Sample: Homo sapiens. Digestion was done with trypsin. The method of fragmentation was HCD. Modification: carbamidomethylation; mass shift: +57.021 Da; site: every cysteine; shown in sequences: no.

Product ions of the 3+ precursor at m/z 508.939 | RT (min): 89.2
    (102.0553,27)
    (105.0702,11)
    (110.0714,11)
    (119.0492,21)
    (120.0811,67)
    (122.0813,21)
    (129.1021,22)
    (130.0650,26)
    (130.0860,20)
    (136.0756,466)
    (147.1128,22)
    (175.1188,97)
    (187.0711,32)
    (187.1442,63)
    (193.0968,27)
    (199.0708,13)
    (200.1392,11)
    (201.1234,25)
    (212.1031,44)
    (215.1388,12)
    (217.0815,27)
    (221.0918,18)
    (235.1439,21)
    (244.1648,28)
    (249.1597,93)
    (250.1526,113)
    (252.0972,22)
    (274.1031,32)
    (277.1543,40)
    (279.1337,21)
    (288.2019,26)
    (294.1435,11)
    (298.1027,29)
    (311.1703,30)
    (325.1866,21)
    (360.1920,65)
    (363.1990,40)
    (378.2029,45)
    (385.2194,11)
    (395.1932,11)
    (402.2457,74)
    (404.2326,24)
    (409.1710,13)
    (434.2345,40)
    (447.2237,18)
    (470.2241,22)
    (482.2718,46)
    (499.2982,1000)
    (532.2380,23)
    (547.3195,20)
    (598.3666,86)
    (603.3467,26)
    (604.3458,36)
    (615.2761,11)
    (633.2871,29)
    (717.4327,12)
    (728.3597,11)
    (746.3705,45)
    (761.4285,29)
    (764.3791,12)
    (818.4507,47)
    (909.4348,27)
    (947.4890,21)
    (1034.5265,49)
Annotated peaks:
175.1188: y1 +R
288.2019: y2 +L
402.2457: y3 +N
499.2982: y4 +P
250.1526: y4²⁺
598.3666: y5 +V
761.4285: y6 +Y
818.4507: y7 +G
947.4890: y8 +E
1034.5265: y9 +S
277.1543: b2 +LY
378.2029: b3 +T
764.3791: b7
385.2194: y3-NH3
482.2718: y4-NH3
360.1920: b3-H2O
746.3705: b7-H2O
909.4348: b8-H2O
249.1597: a2
187.0711: int. EG
187.1442: int. TI-CO
193.0968: int. GY-CO
199.0708: int. SE-H2O
201.1234: int. IS
212.1031: int. PN
215.1388: int. TI
217.0815: int. SE
221.0918: int. GY
274.1031: int. SEG
311.1703: int. VPN
325.1866: int. PNL
102.0553: immonium E
136.0756: immonium Y
ID: LYTISEGYVPNLR
Confidence: 99%
Modifications: none; Elemental formula: C70H109N17O21; Matched intensity: 80%; Backbone bonds with an ion: 11 of 12; From protein: Oncoprotein-induced transcript 3 protein (OIT3, Q8WWZ8); Residues: 361-373; Taxon: Homo sapiens; Observed mass: 1523.795 Da